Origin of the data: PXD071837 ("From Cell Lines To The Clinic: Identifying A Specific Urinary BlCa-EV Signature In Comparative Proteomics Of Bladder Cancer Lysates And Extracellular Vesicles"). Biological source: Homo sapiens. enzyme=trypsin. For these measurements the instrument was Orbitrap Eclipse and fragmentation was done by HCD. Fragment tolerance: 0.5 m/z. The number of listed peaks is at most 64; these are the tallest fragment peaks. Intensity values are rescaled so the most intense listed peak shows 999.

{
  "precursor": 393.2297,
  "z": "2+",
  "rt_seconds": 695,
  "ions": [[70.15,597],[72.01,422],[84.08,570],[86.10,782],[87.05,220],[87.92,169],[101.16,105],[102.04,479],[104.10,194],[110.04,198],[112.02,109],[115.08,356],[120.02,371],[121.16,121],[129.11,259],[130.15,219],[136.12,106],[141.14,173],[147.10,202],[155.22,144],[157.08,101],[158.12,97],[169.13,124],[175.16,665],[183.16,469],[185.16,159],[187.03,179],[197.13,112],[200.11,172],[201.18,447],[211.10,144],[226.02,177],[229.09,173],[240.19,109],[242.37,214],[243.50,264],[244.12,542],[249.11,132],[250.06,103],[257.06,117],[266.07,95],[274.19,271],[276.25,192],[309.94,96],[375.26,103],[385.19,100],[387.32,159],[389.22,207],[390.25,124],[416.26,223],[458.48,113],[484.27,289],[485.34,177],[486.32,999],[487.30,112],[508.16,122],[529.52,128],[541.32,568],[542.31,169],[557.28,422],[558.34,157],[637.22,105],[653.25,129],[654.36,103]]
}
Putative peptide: EVAPITR 98%
Modifications: none; Calculated mass: 784.4443 Da; Bond coverage: 5 of 6; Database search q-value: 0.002; Protein's organism: Homo sapiens
Assigned peaks: 70.15 immonium P | 72.01 immonium V | 86.10 immonium L/I | 102.04 a1 | 157.08 y1-H2O | 175.16 y1 | 201.18 a2 | 211.10 b2-H2O | 229.09 b2 | 244.12 y4++ | 276.25 y2 | 389.22 y3 | 486.32 y4 | 487.30 y4 M+1 | 557.28 y5 | 558.34 y5 M+1